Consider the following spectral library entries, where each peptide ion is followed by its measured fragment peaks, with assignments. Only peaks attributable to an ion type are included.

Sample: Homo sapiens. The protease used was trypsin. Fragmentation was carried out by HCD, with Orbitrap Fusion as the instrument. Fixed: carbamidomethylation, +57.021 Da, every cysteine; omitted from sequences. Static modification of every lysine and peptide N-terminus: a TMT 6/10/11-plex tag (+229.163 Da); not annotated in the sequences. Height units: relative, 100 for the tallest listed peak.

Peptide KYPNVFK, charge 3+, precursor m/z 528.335
(120.080 18) <Imm-F>|(136.075 13) <Imm-Y>|(230.170 100) <tag ion>|(294.218 43) <b1^2+>|(375.750 42) <b2^2+>
(376.278 31) <y1>|(481.295 60) <b4^2+>|(522.659 11) <precursor-17^3+>|(523.342 60) <y2>|(530.828 26) <b5^2+>
(587.427 20) <b1>|(604.361 8) <b6^2+>|(622.409 16) <y3>|(736.455 16) <y4>|(750.490 11) <b2>
(833.506 53) <y5>|(961.586 10) <b4>|(996.567 23) <y6>
Confidence in the match: very strong

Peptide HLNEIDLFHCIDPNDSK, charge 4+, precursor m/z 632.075
(120.080 33) <Imm-F>|(133.042 8) <Imm-C(cam)>|(212.102 11) <internal-PN>|(229.118 7) <internal-ID>|(230.169 100) <tag ion>
(285.134 10) <internal-FH>|(297.680 33) <b3^2+>|(298.096 11) <internal-HC>|(327.130 10) <internal-DPN>|(339.233 7) <a1>
(362.202 33) <b4^2+>|(367.228 48) <b1>|(376.274 85) <y1>|(389.147 7) <internal-CID>|(395.217 7) <y5^2+>
(463.306 52) <y2>|(476.255 28) <b6^2+>|(480.312 23) <b2>|(526.203 19) <internal-HCID>|(578.333 35) <y3>
(594.356 15) <b3>|(675.354 13) <y4-17>|(692.376 19) <y4>|(723.395 29) <b4>|(772.402 18) <y5-17>
(789.430 19) <y5>|(868.926 10) <b12^2+>|(951.504 28) <b6>|(1064.589 15) <b7>|(1211.661 21) <b8>
Confidence in the match: very strong

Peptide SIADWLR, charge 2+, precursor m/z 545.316
(158.092 15) <y1-17>|(159.091 35) <Imm-W>|(175.118 66) <y1>|(230.170 40) <tag ion>|(271.175 8) <y2-17>
(288.203 5) <y2>|(289.208 6) <a1>|(302.112 4) <internal-DW>|(317.202 15) <b1>|(430.286 21) <b2>
(457.258 6) <y3-17>|(474.280 70) <y3>|(501.323 11) <b3>|(616.348 100) <b4>|(660.344 7) <y5>
(915.507 6) <b6>
Confidence in the match: very strong

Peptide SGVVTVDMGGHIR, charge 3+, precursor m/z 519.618
(158.092 4) <y1-17>|(173.128 21) <internal-VT-28>|(175.119 32) <y1>|(183.112 5) <internal-VT-18>|(201.123 10) <internal-VT>
(215.104 5) <internal-VD>|(230.170 35) <tag ion>|(252.109 12) <internal-GGH>|(270.158 5) <y5^2+>|(271.176 4) <y2-17>
(288.202 10) <y2>|(316.151 6) <internal-TVD>|(317.201 4) <b1>|(374.223 28) <b2>|(383.148 4) <internal-MGGH>
(408.235 5) <y3-17>|(425.261 4) <y3>|(445.297 32) <a3>|(473.290 100) <b3>|(482.283 9) <y4>
(522.278 5) <y5-17>|(539.303 46) <y5>|(544.367 10) <a4>|(572.359 62) <b4>|(655.397 29) <b5-18>
(670.343 41) <y6>|(673.408 34) <b5>|(768.344 6) <y7-17>|(785.370 54) <y7>|(884.444 12) <y8>
(887.503 13) <b7>|(985.489 7) <y9>
Confidence in the match: very strong